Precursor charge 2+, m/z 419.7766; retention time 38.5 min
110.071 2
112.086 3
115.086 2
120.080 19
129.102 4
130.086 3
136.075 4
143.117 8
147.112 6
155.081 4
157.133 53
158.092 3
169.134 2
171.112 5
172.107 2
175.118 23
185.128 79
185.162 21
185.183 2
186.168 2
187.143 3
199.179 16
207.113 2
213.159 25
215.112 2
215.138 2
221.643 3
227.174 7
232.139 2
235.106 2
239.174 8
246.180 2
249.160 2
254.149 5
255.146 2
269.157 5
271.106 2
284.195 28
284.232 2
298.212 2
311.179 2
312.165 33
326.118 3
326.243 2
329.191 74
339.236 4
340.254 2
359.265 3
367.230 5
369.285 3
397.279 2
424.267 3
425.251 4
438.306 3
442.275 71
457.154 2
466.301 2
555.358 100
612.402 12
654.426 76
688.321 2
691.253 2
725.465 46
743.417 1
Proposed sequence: LAVLLPGR (99%)
PTMs: none; Mass error: -5.9 ppm; Explained intensity: 85%; Bonds covered: 7 of 7; Protein: Activating signal cointegrator 1 (TRIP4, Q15650); Location: 161-168; Species: Homo sapiens; Residues the ladder does not order: none
Marked peaks: 112.086 = imm(R-NH3), 143.117 = int AV-CO, 155.081 = int PG, 157.133 = a2, 158.092 = y1-NH3, 171.112 = int AV, 175.118 = y1, 185.128 = b2, 185.162 = int VL-CO, 199.179 = int LL-CO, 213.159 = int VL, 215.112 = y2-NH3, 221.643 = y4²⁺, 227.174 = int LL, 232.139 = y2, 284.195 = b3, 311.179 = y3-H2O, 312.165 = y3-NH3, 326.243 = int VLL, 329.191 = y3, 369.285 = a4, 397.279 = b4, 424.267 = y4-H2O, 425.251 = y4-NH3, 442.275 = y4, 555.358 = y5, 654.426 = y6, 725.465 = y7

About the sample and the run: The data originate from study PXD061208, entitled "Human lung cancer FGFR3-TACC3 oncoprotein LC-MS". Sample origin: Homo sapiens. The study looks for interaction partners that may mediate oncogenesis driven by the FGFR3-TACC3 fusion in lung cancer. FLAG immunoprecipitates from A549 cells expressing FGFR3 or one of two FGFR3-TACC3 fusion variants (FTS, FTL) were analysed by label-free quantitative proteomics. Sample details: strain: A549; material: cell lysate immunoprecipitate; genotype: FGFR3 overexpression; extract: anti-FLAG immunoprecipitation. The proteins were cleaved with trypsin. MS2 spectra: HCD, acquired on Orbitrap Exploris 480.